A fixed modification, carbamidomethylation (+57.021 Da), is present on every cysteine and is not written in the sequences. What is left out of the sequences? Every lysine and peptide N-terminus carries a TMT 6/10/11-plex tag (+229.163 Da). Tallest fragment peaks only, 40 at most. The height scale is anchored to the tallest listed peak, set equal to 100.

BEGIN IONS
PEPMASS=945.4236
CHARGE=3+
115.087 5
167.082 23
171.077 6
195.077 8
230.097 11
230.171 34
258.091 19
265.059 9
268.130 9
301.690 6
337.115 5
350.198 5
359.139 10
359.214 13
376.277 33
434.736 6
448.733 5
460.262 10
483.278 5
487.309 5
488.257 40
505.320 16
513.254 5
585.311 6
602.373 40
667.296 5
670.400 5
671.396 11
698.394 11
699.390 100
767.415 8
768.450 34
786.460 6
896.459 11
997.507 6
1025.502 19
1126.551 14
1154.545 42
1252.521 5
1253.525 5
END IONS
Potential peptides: {"EEPLS(ph)EEEPCTSTAVPS(ph)PEK": "70%", "EEPLS(ph)EEEPCTS(ph)TAVPSPEK": "10%", "EEPLS(ph)EEEPCTST(ph)AVPSPEK": "10%", "EEPLS(ph)EEEPCT(ph)STAVPSPEK": "5%"}
These differ only in where the modification sits.
Protein match: Nucleolar protein 58 (Nop58, Q6DFW4)
Species: Mus musculus
Neutral mass: 2833.249 Da
Matched peaks (top candidate): b8-H3PO4 1154.545 | b2 488.257 | y3 602.373 | y5-H3PO4 768.450 | tag ion 230.171 | y1 376.277 | PC internal 258.091 | b7-H3PO4 1025.502 | y2 505.320 | b1 359.214 | PC-CO internal 230.097 | b6-H3PO4 896.459 | b4 698.394 | y4-H3PO4 671.396 | a2 460.262 | PCT internal 359.139 | PS(ph) internal 265.059 | b5-H3PO4 767.415 | y3²⁺ 301.690 | b3 585.311 | y2-H2O 487.309 | b8+i 1253.525 | b8 1252.521 | a4 670.400

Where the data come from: Sample from Mus musculus.